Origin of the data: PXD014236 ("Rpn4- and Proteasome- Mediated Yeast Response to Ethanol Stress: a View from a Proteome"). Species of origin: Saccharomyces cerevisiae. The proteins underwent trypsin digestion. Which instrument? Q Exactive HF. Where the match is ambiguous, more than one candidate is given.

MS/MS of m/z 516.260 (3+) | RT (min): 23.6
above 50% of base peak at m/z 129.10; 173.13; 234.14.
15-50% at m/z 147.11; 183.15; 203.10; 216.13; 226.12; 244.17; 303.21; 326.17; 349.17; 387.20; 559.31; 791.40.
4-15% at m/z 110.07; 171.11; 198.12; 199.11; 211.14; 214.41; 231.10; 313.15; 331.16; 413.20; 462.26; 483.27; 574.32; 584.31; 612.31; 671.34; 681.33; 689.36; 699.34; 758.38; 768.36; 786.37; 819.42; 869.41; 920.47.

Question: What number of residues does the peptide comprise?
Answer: Peptide length = 14 residues.

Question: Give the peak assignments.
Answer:
y1-H2O 129.10
y1 147.11
a2 203.10
y2-H2O 216.13
b2 231.10
y2 234.14
int(PQS) 313.15
int(PID) 326.17
y3-H2O 331.16
y3 349.17
b3 387.20
int(PIDS) 413.20
y4 462.26
y5 559.31
a5 584.31
b5 612.31
a6 671.34
b6-H2O 681.33
b6 699.34
a7 758.38
b7-H2O 768.36
b7 786.37
b8-H2O 869.41

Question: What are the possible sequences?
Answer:
* TERPQSSTTPIDSK (confident)

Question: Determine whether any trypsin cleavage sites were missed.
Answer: Zero missed sites.